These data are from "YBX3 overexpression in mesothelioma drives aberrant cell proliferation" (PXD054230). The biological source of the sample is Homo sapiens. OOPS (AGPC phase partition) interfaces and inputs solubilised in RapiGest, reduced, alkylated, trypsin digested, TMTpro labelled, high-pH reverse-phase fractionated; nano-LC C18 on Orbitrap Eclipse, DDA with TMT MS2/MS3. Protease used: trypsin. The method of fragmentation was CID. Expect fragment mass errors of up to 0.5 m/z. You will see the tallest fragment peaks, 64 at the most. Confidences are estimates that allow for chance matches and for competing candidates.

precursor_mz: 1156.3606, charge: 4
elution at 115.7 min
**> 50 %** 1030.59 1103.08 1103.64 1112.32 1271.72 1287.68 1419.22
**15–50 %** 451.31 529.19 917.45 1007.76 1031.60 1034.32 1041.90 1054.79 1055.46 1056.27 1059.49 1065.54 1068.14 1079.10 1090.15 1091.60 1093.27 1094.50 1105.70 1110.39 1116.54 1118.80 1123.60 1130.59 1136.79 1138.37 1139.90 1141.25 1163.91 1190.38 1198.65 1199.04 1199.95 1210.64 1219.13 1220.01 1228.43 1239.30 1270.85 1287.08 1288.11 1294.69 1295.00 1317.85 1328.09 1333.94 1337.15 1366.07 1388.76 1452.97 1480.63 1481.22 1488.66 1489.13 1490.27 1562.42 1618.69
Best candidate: [TMTpro]-LC[Carbamidomethyl]PGGQLPFLLYGTEVHTDTNK[TMTpro]IEEFLEAVLC[Carbamidomethyl]PPR
Match confidence: confident
Formula: C197[13C]14H331N47[15N]4O60S2; Explained intensity: 27%; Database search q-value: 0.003; Protein: Chloride intracellular channel protein 1 (CLIC1, O00299); Protein positions: 58-92; Residues whose order the peaks leave open: L1-Q6, P8-L10, G13-E15, T18-I23, E24-F26, L27-A29, V30-L31, C32-R35
Peak annotations:
mz,ion
529.19,y4
1054.79,y9
1219.13,y18²⁺
1287.08,y19²⁺
1337.15,y20²⁺
1480.63,y23²⁺
1041.90,y24³⁺
1618.69,y25²⁺
1198.65,y28³⁺
917.45,b6
1030.59,b7
1094.50,b17²⁺
1055.46,b23³⁺
1190.38,b26³⁺
1295.00,b29³⁺
1031.60,b7+i